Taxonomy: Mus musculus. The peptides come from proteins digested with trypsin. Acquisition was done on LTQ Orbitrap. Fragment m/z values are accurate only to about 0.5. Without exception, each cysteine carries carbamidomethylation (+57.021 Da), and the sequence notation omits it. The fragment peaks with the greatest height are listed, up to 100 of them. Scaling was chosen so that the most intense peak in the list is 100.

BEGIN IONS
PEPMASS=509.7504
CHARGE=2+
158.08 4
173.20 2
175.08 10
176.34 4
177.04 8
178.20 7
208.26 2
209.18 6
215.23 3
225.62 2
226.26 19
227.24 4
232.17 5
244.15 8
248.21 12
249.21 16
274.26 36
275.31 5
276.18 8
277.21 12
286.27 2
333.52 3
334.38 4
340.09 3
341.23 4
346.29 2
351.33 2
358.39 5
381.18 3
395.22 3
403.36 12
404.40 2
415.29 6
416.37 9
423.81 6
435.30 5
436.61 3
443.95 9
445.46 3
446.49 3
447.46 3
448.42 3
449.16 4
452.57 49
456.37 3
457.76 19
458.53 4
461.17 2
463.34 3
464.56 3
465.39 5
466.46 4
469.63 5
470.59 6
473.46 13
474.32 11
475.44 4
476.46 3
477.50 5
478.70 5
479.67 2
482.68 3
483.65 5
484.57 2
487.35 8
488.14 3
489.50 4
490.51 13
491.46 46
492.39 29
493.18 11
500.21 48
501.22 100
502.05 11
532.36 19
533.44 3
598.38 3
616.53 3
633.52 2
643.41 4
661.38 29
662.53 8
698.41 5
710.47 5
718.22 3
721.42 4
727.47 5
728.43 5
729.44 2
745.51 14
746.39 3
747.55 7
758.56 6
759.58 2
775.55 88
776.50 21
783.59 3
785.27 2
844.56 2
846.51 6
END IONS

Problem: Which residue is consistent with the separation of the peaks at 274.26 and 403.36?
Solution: The gap amounts to 129.10; the matching residue is glutamate (E) at residue mass 129.04.

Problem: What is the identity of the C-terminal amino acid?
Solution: Arginine [R].

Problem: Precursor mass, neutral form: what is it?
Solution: 1017.486 Da, i.e. (m/z − 1.00728) × 2.

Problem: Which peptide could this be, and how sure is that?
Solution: DKNEEEVR (very strong)

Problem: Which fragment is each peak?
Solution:
175.08: y1
274.26: y2
403.36: y3
532.36: y4
661.38: y5
775.55: y6
452.57: y7^2+
244.15: b2
358.39: b3
487.35: b4
745.51: b6
844.56: b7
643.41: y5-H2O
226.26: b2-H2O
341.23: b3-NH3
598.38: b5-H2O
727.47: b6-H2O
501.22: p-H2O^2+
404.40: y3 M+1
533.44: y4 M+1
662.53: y5 M+1
746.39: b6 M+1
776.50: y6 M+1

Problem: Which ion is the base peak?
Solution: Identity of m/z 501.22: p-H2O^2+ - the whole peptide after loss of water.

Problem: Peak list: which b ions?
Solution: b2, b3, b4, b6 and b7.